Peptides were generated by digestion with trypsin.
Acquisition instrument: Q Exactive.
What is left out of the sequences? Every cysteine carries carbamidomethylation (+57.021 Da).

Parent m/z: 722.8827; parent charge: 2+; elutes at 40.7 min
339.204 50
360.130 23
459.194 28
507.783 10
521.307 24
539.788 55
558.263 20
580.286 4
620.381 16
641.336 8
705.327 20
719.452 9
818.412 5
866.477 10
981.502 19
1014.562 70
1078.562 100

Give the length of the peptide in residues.
Number of residues: 13.

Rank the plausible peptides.
[-17.0265]-QVGVPDM[+15.9949]VVFLNK, 99%

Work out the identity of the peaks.
1078.562 -> y(9); 1014.562 -> y(9)-CH4SO; 539.788 -> y(9)^2+; 459.194 -> internal-VPDM[+15.9949]; 521.307 -> y(4); 558.263 -> internal-PDM[+15.9949]VV; 705.327 -> internal-PDM[+15.9949]VVF; 981.502 -> y(8); 620.381 -> y(5); 866.477 -> y(7); 507.783 -> y(9)-CH4SO^2+; 719.452 -> y(6)

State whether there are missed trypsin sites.
None.

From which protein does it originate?
Elongation factor Tu, chloroplastic (TUFA, P17745), residues 192 to 204 (not unique: other genes encoding it, 2).